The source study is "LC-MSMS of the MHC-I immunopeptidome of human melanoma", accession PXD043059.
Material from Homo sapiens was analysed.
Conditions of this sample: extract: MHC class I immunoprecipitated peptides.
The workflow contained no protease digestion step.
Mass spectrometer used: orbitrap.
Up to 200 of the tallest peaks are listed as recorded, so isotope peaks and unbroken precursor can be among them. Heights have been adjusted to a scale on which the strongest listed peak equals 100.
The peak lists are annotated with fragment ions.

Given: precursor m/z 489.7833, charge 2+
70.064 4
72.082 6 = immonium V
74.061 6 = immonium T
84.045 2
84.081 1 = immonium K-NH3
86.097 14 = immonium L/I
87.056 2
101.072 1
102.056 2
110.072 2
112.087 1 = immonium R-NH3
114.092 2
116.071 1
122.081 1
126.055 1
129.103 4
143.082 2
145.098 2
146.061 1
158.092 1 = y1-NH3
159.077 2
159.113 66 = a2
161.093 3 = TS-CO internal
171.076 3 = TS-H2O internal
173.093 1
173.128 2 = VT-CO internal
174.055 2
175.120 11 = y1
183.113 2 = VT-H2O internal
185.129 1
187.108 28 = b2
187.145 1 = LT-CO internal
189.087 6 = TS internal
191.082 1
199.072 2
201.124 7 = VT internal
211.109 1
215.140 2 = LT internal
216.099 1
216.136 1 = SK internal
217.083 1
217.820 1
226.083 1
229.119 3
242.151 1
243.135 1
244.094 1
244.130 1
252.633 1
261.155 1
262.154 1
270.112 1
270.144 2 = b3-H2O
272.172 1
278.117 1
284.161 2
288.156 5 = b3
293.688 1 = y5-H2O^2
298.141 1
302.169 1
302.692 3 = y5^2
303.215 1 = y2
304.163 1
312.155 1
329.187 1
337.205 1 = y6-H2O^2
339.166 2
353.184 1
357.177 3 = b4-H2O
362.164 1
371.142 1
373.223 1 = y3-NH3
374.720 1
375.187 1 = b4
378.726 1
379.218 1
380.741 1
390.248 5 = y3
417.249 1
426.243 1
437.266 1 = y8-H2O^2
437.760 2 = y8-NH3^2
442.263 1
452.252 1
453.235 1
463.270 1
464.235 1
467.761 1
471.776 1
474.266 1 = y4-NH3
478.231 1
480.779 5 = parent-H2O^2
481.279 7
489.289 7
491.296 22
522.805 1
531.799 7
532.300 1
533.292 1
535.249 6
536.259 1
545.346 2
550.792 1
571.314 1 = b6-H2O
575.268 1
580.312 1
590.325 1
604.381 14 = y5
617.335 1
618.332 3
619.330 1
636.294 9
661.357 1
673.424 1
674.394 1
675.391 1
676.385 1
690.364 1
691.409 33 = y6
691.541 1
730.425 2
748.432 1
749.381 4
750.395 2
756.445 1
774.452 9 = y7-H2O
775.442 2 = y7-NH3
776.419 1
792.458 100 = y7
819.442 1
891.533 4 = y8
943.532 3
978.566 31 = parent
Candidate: SVTSLTSKR
Match confidence: confident, 99%
Mods: none; Chemical formula: C40H75N13O15; Calculated mass: 977.5506 Da; Share of listed intensity explained: 72%; Protein match: X-ray radiation resistance-associated protein 1 (XRRA1, Q6P2D8); Location: 214-222; Residues whose order the peaks leave open: L5-T6